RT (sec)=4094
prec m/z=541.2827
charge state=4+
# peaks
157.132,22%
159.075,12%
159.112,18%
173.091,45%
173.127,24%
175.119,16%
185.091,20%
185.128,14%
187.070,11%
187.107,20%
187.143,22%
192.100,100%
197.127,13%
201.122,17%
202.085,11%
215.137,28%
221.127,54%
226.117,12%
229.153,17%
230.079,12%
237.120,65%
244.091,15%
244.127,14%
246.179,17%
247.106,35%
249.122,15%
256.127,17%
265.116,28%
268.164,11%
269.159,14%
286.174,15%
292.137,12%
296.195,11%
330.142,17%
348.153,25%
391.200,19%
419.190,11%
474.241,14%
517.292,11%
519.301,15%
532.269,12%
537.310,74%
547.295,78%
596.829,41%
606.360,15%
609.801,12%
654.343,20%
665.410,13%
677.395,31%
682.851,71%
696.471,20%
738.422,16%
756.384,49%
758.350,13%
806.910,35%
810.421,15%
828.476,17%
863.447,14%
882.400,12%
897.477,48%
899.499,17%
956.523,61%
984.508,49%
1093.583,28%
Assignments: 246.179 -> y2, 537.310 -> y5, 269.159 -> y5²⁺, 665.410 -> y6, 899.499 -> y8, 956.523 -> y9, 1093.583 -> y10, 547.295 -> y10²⁺, 596.829 -> y11²⁺, 654.343 -> y12²⁺, 682.851 -> y13²⁺, 756.384 -> y14²⁺, 806.910 -> y15²⁺, 863.447 -> y16²⁺, 265.116 -> b2, 229.153 -> y2-NH3, 247.106 -> b2-H2O, 348.153 -> b3-H2O, 419.190 -> b4-H2O, 532.269 -> b5-H2O, 237.120 -> a2, 157.132 -> int AL-CO, 173.091 -> int TA, 185.128 -> int AL, 187.143 -> int LT-CO, 197.127 -> int LT-H2O, 215.137 -> int LT, 221.127 -> int TF-CO, 249.122 -> int TF, 268.164 -> int TAL-H2O, 286.174 -> int TAL, 292.137 -> int PGH
Best hit: YTTALTFGN(deam)VHGAYKPGHVK - 98%
Modifications: deamidation on N9; Molecular formula: C100H148N26O28; Calculated mass: 2161.0956 Da; Mass error: +2.8 ppm; Bonds covered: 13 of 19; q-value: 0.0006; Measured neutral mass: 2161.102 Da

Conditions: Proteins were cut into peptides with trypsin. Mass spectrometer: Q Exactive Plus. Fragmentation method: HCD.